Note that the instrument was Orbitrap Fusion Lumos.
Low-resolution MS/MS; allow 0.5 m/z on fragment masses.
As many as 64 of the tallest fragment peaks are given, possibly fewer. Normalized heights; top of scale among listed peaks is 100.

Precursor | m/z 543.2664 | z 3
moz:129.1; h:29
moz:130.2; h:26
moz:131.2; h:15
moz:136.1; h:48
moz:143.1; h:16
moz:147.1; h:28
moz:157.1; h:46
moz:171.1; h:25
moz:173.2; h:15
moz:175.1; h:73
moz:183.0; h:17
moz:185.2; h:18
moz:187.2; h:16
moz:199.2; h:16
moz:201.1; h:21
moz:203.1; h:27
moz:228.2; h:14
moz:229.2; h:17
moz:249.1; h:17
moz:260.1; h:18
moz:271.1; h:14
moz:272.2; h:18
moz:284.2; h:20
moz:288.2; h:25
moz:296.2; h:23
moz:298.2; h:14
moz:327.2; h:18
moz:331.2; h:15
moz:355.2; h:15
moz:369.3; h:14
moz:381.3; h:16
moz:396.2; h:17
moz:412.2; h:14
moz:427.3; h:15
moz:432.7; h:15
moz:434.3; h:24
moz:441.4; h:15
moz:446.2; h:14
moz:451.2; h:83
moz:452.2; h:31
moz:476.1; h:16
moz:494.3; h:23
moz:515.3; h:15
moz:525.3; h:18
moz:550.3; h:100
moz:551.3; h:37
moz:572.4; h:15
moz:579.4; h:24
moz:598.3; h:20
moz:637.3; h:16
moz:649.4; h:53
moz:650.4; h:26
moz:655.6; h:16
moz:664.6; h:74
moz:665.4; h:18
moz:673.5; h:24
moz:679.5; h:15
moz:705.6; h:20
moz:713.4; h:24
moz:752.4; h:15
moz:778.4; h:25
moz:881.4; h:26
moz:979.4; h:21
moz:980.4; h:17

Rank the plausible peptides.
* SDGLRS(ph)PGEVVYLR - 99%

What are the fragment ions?
136.1 Y immonium | 157.1 y(1)-18 | 175.1 y(1) | 203.1 b(2) | 260.1 b(3) | 271.1 y(2)-17 | 288.2 y(2) | 355.2 b(4)-18 | 441.4 b(9)-98^2+ | 451.2 y(3) | 452.2 y(3) isotope | 550.3 y(4) | 551.3 y(4) isotope | 579.4 y(10)-98^2+ | 598.3 b(6)-98 | 649.4 y(5) | 650.4 y(5) isotope | 664.6 y(12)-98^2+ | 713.4 y(12)^2+ | 752.4 b(8)-98 | 778.4 y(6) | 881.4 b(9)-98 | 979.4 b(9)

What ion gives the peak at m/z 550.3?
What appears at m/z 550.3 is y(4), namely the last 4 residues (VYLR), charge 1+.

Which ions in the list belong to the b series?
b2, b3 and b9.